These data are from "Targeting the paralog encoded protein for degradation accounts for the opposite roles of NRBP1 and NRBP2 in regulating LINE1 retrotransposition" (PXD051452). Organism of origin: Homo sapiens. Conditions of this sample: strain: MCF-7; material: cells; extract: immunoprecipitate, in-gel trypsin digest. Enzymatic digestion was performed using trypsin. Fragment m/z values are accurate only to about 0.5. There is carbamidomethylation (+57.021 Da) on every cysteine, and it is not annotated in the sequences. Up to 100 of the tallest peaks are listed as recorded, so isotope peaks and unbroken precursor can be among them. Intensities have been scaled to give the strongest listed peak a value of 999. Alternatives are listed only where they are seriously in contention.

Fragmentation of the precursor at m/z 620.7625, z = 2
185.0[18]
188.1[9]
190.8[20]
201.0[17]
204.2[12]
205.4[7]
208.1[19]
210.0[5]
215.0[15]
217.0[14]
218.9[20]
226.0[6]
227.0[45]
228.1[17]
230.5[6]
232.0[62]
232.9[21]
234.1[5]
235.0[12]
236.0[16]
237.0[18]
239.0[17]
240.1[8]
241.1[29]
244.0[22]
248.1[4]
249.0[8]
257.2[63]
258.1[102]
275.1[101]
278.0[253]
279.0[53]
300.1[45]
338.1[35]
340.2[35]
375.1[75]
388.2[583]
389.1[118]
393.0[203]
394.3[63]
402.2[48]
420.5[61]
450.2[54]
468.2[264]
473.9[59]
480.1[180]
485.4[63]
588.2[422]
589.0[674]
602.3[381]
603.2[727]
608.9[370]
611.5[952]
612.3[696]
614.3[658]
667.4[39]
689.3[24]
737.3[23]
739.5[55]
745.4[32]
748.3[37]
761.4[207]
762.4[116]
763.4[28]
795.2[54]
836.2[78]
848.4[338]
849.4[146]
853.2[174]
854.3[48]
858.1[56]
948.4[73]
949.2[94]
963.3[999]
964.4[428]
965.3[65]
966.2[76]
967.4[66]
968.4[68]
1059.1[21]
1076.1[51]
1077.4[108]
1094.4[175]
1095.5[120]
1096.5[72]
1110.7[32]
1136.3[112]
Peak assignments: 275.1 y(2) +QK, 388.2 y(3) +L, 614.3 y(5) +PE, 761.4 y(6) +M[+15.9949], 848.4 y(7) +S, 963.3 y(8) +D, 278.0 b(2) +NM[+31.9898], 393.0 b(3) +D, 480.1 b(4) +S, 853.2 b(7) +M[+15.9949]PE, 966.2 b(8) +L, 1094.4 b(9) +Q, 257.2 y(2)-18, 258.1 y(2)-17, 375.1 b(3)-18, 836.2 b(7)-17, 948.4 b(8)-18, 949.2 b(8)-17, 1077.4 b(9)-17, 611.5 prec-18^2, 389.1 y(3) isotope, 762.4 y(6) isotope, 849.4 y(7) isotope, 854.3 b(7) isotope, 964.4 y(8) isotope, 1095.5 b(9) isotope
Sequence: NM[+31.9898]DSM[+15.9949]PELQK
Probability correct: 90%
Modified residues: dioxidation on M2 and oxidation on M5; Chemical formula: C48H81N13O21S2; Calculated monoisotopic mass: 1239.5111 Da; Explained intensity: 55%; Cleavages seen: 7 of 9; From protein: Regulator of nonsense transcripts 1 (UPF1, Q92900)